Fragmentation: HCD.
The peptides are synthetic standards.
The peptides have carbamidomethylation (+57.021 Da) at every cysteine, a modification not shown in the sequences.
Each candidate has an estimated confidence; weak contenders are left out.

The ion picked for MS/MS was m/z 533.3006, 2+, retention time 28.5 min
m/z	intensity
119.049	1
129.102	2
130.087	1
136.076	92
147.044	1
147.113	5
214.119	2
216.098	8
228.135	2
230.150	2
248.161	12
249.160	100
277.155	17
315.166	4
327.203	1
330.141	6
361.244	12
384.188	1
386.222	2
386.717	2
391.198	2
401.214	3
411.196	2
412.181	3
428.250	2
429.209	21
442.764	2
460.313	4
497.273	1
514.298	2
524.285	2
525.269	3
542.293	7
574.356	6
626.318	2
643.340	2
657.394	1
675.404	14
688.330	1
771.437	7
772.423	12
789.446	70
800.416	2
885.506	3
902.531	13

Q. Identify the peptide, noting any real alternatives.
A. YLNTNVITK, 99%

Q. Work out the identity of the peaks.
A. 147.113 (y1) | 248.161 (y2) | 361.244 (y3) | 460.313 (y4) | 574.356 (y5) | 675.404 (y6) | 789.446 (y7) | 902.531 (y8) | 277.155 (b2) | 391.198 (b3) | 129.102 (y1-H2O) | 130.087 (y1-NH3) | 230.150 (y2-H2O) | 657.394 (y6-H2O) | 771.437 (y7-H2O) | 772.423 (y7-NH3) | 386.222 (y7-H2O^2) | 386.717 (y7-NH3^2) | 885.506 (y8-NH3) | 442.764 (y8-H2O^2) | 688.330 (b6-NH3) | 249.160 (a2) | 214.119 (NV internal) | 216.098 (NT internal) | 228.135 (LN internal) | 315.166 (TNV internal) | 327.203 (NVI internal) | 330.141 (NTN internal) | 428.250 (TNVI internal) | 429.209 (NTNV internal) | 136.076 (imm(Y))